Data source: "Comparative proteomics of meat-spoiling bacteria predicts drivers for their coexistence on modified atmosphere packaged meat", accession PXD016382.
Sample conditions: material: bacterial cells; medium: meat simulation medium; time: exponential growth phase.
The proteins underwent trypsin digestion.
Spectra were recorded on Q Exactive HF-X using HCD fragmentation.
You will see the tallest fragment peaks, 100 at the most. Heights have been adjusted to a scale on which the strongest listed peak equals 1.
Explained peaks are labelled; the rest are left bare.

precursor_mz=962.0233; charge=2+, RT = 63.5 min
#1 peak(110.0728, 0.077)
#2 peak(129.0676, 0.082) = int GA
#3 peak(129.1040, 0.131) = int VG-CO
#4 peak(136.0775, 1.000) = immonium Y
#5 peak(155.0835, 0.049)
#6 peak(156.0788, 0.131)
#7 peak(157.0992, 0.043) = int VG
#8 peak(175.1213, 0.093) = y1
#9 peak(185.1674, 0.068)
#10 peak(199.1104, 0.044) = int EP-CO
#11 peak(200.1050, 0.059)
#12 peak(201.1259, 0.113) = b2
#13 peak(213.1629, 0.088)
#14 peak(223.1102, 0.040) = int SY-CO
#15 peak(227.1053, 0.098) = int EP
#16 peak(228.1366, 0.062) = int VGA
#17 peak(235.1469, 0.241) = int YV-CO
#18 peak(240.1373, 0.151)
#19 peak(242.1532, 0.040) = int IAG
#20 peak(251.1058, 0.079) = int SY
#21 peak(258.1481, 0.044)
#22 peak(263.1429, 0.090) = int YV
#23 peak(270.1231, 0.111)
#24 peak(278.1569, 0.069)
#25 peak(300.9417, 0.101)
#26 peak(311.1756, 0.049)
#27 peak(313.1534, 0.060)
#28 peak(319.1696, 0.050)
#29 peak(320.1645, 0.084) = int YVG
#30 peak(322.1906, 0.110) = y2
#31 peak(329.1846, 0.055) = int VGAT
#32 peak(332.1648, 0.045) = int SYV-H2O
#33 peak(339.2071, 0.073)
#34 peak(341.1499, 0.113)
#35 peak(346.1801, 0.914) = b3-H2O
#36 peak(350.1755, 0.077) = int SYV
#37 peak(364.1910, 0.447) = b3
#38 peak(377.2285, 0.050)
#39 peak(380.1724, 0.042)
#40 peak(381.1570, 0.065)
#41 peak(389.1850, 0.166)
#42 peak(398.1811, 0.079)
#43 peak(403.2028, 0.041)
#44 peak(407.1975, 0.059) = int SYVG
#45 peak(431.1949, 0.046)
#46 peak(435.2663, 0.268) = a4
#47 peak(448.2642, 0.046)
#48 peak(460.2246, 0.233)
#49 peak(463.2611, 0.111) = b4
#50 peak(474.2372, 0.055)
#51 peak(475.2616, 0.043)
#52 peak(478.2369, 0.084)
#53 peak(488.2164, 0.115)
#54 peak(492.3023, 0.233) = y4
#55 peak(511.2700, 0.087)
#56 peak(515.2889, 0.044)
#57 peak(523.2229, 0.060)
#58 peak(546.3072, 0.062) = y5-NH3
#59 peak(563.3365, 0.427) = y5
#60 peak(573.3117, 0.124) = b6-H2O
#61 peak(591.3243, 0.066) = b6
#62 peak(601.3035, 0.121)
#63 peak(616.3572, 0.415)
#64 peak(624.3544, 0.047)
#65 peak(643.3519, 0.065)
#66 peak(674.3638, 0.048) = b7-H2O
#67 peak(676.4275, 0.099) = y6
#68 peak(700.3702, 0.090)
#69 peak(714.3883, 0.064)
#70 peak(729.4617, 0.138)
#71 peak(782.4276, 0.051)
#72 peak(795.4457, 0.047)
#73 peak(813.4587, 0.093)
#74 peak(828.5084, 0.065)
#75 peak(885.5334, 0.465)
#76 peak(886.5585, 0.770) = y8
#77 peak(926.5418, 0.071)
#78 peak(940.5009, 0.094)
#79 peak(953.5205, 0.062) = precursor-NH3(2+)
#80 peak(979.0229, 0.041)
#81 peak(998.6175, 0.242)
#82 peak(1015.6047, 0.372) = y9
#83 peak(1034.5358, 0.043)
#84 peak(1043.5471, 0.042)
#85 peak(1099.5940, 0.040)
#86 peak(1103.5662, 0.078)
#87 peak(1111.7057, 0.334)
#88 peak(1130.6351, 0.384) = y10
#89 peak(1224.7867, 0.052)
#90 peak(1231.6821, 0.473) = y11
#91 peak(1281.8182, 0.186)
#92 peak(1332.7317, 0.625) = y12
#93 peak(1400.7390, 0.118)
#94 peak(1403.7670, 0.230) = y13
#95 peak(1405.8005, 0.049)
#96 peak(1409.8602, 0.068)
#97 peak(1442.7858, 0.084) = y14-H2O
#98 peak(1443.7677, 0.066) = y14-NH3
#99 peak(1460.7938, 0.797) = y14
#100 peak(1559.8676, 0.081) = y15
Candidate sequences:
1) LSYVGATTDEPLIAGLFR: confident
Mods: none | Chemical formula: C88H139N21O27 | Theoretical neutral mass: 1922.0149 Da | Intensity explained: 62% | Backbone bonds with an ion: 14 of 17 | Precursor neutral mass: 1922.032 Da
Probable co-eluting peptide: VLSGSAQGILIGVLPAAVMK (2+, m/z 962.58): 213.1629 is b2, 278.1569 is y2, 377.2285 is y3, 448.2642 is y4, 515.2889 is b6, 616.3572 is y6, 643.3519 is b7, 700.3702 is b8, 813.4587 is b9, 828.5084 is y8, 885.5334 is y9, 926.5418 is b10, 998.6175 is y10, 1111.7057 is y11, 1224.7867 is y12, 1281.8182 is y13